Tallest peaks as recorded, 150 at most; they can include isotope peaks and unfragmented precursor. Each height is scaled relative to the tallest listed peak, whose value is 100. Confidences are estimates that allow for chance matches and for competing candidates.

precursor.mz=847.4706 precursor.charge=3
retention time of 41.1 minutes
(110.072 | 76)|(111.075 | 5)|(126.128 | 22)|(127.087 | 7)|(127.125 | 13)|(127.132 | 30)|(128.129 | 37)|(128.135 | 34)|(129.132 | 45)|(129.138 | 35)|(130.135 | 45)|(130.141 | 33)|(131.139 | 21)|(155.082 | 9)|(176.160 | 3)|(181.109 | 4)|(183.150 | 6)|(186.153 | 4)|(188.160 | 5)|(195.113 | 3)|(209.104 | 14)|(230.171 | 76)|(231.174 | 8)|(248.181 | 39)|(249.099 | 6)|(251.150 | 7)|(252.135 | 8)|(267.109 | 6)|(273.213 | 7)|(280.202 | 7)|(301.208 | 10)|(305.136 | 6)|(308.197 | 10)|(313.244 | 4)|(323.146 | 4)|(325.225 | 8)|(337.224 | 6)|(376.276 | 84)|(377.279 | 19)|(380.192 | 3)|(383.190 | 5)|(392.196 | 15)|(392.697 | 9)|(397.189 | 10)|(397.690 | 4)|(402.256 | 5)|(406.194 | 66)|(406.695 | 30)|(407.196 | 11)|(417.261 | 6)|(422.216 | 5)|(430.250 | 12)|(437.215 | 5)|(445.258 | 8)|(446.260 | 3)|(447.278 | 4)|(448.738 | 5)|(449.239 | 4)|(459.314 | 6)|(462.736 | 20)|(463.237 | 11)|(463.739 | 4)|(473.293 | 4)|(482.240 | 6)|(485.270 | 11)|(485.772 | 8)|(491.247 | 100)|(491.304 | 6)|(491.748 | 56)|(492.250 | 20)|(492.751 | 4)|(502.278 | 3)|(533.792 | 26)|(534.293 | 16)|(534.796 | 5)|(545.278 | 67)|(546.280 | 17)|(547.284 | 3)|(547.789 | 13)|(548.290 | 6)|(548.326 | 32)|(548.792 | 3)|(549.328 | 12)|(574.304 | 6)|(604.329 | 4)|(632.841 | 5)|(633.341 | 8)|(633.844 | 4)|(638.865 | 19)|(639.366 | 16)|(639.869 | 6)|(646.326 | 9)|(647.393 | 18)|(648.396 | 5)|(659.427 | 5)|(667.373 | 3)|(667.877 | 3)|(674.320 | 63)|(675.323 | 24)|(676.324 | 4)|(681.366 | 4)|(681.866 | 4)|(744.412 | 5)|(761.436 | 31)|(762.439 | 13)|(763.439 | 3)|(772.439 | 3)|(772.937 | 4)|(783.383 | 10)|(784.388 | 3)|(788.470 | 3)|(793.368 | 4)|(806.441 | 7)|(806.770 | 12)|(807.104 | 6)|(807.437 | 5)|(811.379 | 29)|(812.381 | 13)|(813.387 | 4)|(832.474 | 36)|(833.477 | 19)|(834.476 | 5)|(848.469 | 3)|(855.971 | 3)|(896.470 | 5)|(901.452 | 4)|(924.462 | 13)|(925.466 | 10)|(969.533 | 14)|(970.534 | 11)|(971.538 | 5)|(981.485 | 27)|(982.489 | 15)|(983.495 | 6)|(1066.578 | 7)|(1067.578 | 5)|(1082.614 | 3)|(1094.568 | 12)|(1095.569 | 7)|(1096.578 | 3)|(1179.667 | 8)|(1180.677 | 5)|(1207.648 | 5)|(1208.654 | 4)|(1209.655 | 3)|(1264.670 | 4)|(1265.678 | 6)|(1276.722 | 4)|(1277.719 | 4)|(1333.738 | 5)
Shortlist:
* [TMT6plex]-AEDEHLGILGPPIHANVGDK[TMT6plex] (confident, 99%)
Mods: a TMT 6/10/11-plex tag on the N-terminus and a TMT 6/10/11-plex tag on K20
Calculated monoisotopic mass: 2539.3800 Da
Mass error: +3.9 ppm
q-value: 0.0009
From protein: Ceruloplasmin (Cp, Q61147)
Residues: 795-814
Protein's organism: Mus musculus
Ions assigned:
376.276  y1
491.304  y2
548.326  y3
647.393  y4
761.436  y5
832.474  y6
969.533  y7
485.270  y7(2+)
1082.614  y8
1179.667  y9
1276.722  y10
638.865  y10(2+)
1333.738  y11
667.373  y11(2+)
301.208  b1
430.250  b2
545.278  b3
674.320  b4
811.379  b5
406.194  b5(2+)
924.462  b6
462.736  b6(2+)
981.485  b7
491.247  b7(2+)
1094.568  b8
547.789  b8(2+)
1207.648  b9
604.329  b9(2+)
1264.670  b10
632.841  b10(2+)
681.366  b11(2+)
473.293  y2-18
744.412  y5-17
793.368  b5-18
397.189  b5-18(2+)
482.240  b7-18(2+)
273.213  a1
402.256  a2
646.326  a4
783.383  a5
896.470  a6
1066.578  a8
127.087  int(GP-28)
155.082  int(GP)
181.109  int(HA-28)
195.113  int(PP)
209.104  int(HA)
249.099  int(EH-18)
251.150  int(HL)
252.135  int(GPP)
267.109  int(EH)
308.197  int(PPI)
323.146  int(HAN)
380.192  int(EHL)
422.216  int(HANV)
437.215  int(EHLG)
445.258  int(PPIH)
110.072  imm. H
230.171  cleaved tag
126.128  reporter ion
127.125  reporter ion
127.132  reporter ion
128.129  reporter ion
128.135  reporter ion
129.132  reporter ion
129.138  reporter ion
130.135  reporter ion
130.141  reporter ion
131.139  reporter ion
111.075  imm. H 13C
231.174  cleaved tag 13C
377.279  y1 13C
397.690  b5-18(2+) 13C
406.695  b5(2+) 13C
407.196  b5(2+) 13C2
446.260  int(PPIH) 13C
463.237  b6(2+) 13C
463.739  b6(2+) 13C2
485.772  y7(2+) 13C
491.748  b7(2+) 13C
492.250  b7(2+) 13C2
492.751  b7(2+) 13C3
546.280  b3 13C
547.284  b3 13C2
548.290  b8(2+) 13C
548.792  b8(2+) 13C2
549.328  y3 13C
633.341  b10(2+) 13C
633.844  b10(2+) 13C2
639.366  y10(2+) 13C
639.869  y10(2+) 13C2
648.396  y4 13C
667.877  y11(2+) 13C
675.323  b4 13C
676.324  b4 13C2
681.866  b11(2+) 13C
762.439  y5 13C
763.439  y5 13C2
784.388  a5 13C
812.381  b5 13C
813.387  b5 13C2
833.477  y6 13C
834.476  y6 13C2
925.466  b6 13C
970.534  y7 13C
971.538  y7 13C2
982.489  b7 13C
983.495  b7 13C2
1067.578  a8 13C
1095.569  b8 13C
1096.578  b8 13C2
1180.677  y9 13C
1208.654  b9 13C
1209.655  b9 13C2
1265.678  b10 13C
1277.719  y10 13C

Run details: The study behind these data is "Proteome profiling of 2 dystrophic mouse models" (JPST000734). The sample comes from Mus musculus. Conditions of this sample: strain: C57BL/6 background; material: tibialis anterior muscle; health: mixed: healthy and Duchenne muscular dystrophy models; time: 80 weeks of age; multiplexed genotypes: wild type, mdx, mdx52 (3 mice each); fraction: IEF fraction 62. The digestion used trypsin. Acquisition details: instrument Q Exactive, fragmentation HCD.